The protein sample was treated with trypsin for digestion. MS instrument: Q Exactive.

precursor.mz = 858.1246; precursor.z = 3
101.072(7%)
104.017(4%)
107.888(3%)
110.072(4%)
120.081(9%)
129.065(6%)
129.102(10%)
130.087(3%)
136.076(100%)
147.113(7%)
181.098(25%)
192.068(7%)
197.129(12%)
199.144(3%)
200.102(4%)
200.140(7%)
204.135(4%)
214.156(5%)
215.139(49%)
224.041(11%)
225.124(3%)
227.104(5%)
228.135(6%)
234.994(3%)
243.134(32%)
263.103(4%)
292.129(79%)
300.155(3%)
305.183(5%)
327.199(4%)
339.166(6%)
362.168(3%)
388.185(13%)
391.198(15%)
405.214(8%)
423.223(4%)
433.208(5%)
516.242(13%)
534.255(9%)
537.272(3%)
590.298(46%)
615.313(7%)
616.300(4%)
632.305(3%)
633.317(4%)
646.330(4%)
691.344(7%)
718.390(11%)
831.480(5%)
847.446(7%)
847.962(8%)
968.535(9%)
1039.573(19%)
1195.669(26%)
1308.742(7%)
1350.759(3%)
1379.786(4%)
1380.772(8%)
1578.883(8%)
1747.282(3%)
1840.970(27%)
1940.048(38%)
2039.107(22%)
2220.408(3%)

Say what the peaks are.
{"imm. Q": 101.072, "imm. H": 110.072, "imm. F": 120.081, "y1-H2O+": 129.102, "y1-NH3+": 130.087, "imm. Y": 136.076, "y1+": 147.113, "int VV": 199.144, "int AQ": 200.102, "int QV-CO": 200.140, "y2+": 204.135, "a2+": 215.139, "b2-H2O+": 225.124, "int QV": 228.135, "b2+": 243.134, "int FD": 263.103, "int YQ": 292.129, "y3+": 305.183, "b3-H2O+": 388.185, "int YQV": 391.198, "int IYQ": 405.214, "int VFDA": 433.208, "b4-H2O+": 516.242, "b4+": 534.255, "y6+": 590.298, "b5-H2O+": 615.313, "b5-NH3+": 616.300, "b5+": 633.317, "y7+": 718.390, "y8+": 831.480, "y17++": 847.446, "y9+": 968.535, "y10+": 1039.573, "y12+": 1195.669, "y13+": 1308.742, "y14+": 1379.786, "y16+": 1578.883, "y18+": 1840.970, "y19+": 1940.048, "y20+": 2039.107}

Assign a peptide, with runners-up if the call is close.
{"EIYQVVFDAQALGVAHIKPGMTGK": 0.99}

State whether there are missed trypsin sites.
It has none.

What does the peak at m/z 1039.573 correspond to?
The peak at m/z 1039.573 is y10+: the last 10 residues (AHIKPGMTGK), charge 1+.